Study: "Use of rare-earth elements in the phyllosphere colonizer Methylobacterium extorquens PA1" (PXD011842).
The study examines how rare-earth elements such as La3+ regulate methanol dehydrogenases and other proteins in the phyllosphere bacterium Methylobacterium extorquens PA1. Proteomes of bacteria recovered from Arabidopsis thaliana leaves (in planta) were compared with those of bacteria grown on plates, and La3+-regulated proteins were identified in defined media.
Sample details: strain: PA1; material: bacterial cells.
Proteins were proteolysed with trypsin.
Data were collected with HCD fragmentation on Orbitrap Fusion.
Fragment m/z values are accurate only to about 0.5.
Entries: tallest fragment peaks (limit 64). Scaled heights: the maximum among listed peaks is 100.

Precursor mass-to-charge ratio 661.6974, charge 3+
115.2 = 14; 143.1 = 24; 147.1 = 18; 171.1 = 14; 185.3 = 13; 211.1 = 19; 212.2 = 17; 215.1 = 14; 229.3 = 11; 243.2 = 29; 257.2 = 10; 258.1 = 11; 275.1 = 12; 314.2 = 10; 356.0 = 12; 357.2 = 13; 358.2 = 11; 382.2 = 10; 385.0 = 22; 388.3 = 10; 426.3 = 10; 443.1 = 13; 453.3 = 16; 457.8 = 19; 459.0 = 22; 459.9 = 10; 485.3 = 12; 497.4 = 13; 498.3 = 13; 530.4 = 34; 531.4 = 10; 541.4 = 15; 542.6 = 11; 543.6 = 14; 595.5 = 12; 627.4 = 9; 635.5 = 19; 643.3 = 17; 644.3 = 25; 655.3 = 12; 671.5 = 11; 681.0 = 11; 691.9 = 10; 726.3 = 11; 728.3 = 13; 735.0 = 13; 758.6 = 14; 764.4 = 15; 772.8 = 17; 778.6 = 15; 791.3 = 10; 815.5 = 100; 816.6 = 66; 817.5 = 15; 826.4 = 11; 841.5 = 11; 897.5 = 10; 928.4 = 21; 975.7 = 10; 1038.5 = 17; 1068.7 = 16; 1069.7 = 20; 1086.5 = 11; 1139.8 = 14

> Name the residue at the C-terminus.
Lysine [K].

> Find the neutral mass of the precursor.
1982.070 Da, i.e. (m/z − 1.00728) × 3.

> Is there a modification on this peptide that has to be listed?
No, none.

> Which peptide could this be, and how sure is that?
AALELAEQAGTLGDLAALQK (confidence 99%)

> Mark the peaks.
143.1 = b2, 147.1 = y1, 257.2 = y2-18, 258.1 = y2-17, 275.1 = y2, 385.0 = b4, 388.3 = y3, 530.4 = y5, 531.4 = y5 iso1, 643.3 = y6 or y13^2, 758.6 = y7, 815.5 = y8, 816.6 = y8 iso1, 826.4 = b8, 897.5 = b9, 928.4 = y9, 1086.5 = y11